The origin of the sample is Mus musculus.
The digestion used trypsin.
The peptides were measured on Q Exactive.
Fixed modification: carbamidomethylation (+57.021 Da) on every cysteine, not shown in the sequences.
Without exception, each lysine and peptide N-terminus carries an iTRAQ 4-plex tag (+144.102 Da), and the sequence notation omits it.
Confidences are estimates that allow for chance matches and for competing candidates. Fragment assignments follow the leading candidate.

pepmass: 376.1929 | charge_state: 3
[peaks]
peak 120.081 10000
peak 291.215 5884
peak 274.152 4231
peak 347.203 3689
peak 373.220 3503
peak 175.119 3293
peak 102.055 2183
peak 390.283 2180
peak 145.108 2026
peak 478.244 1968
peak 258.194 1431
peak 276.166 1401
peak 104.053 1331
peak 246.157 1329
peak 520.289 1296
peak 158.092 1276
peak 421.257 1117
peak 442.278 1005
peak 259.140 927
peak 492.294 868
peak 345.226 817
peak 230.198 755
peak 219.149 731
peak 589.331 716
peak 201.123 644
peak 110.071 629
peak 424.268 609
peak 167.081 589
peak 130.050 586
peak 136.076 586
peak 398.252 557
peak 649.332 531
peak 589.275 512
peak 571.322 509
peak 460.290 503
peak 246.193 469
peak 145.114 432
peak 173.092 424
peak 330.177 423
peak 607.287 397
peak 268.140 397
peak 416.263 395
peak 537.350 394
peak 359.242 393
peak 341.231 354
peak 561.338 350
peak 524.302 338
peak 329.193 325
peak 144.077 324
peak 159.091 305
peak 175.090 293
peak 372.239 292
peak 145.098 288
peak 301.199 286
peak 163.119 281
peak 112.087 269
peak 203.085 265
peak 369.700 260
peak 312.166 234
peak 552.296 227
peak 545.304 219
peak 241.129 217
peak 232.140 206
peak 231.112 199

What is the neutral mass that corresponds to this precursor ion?
(m/z − 1.00728) × 3 = 1125.557 Da.

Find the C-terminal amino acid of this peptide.
The residue is arginine (R).

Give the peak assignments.
ion	m/z
imm E	102.055
imm M	104.053
imm R-NH3	112.087
imm F	120.081
internal AT-CO	145.098
cleaved tag	145.108
y1-NH3	158.092
internal AT	173.092
internal MA-CO	175.090
y1	175.119
internal MA	203.085
y4-NH3++	231.112
a1	246.157
y2-NH3	259.140
b1	274.152
y2	276.166
y3-H2O	329.193
y3-NH3	330.177
a2	345.226
y3	347.203
b2	373.220
y4	478.244
a3	492.294
b3	520.289
y5-H2O	589.275
y5	607.287
b4	649.332

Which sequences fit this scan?
EVFEMATR
Confidence: 99%
Other candidates: -